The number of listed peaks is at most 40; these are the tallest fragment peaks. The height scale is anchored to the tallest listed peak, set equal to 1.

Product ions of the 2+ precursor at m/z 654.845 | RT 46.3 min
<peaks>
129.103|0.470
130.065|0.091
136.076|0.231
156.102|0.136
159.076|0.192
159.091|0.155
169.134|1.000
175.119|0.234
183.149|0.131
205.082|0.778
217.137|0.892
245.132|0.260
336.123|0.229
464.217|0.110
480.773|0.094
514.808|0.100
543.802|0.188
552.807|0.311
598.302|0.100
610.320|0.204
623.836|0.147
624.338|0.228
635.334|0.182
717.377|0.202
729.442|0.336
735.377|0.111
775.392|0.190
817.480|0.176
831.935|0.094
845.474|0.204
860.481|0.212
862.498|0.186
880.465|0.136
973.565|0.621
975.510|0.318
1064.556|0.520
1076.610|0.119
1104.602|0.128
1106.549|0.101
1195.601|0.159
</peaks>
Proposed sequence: LMSFRPIKMDA
Conf.: near certain, 99%
Mods: none | Elemental formula: C58H97N15O15S2 | Calculated monoisotopic mass: 1307.6730 Da | Explained intensity: 50% | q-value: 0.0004 | From protein: Beta-crystallin B1 (CRYBB1, P53674) | Termini: one end was not made by the enzyme | Order not shown by the fragments: S3-R5, P6-I7
Explained peaks:
<peaks>
129.103|0.470 ?
130.065|0.091 ?
136.076|0.231 ?
156.102|0.136 ?
159.076|0.192 ?
159.091|0.155 ?
169.134|1.000 ?
175.119|0.234 ?
183.149|0.131 ?
205.082|0.778 y2
217.137|0.892 a2
245.132|0.260 b2
336.123|0.229 y3
464.217|0.110 y4
480.773|0.094 ?
514.808|0.100 ?
543.802|0.188 b9-18^2+
552.807|0.311 b9^2+
598.302|0.100 y10^2+
610.320|0.204 b10^2+
623.836|0.147 ?
624.338|0.228 ?
635.334|0.182 b5
717.377|0.202 ?
729.442|0.336 ?
735.377|0.111 ?
775.392|0.190 ?
817.480|0.176 a7
831.935|0.094 ?
845.474|0.204 b7
860.481|0.212 ?
862.498|0.186 ?
880.465|0.136 ?
973.565|0.621 b8
975.510|0.318 ?
1064.556|0.520 y9
1076.610|0.119 a9
1104.602|0.128 b9
1106.549|0.101 ?
1195.601|0.159 y10
</peaks>

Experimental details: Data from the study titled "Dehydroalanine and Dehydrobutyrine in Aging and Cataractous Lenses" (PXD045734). Source species: Homo sapiens. Experimental condition: material: lens fiber cells; extract: urea-soluble fraction; lens region: inner nucleus. The peptides result from digestion with trypsin. Precursors were fragmented using HCD; instrument: Q Exactive.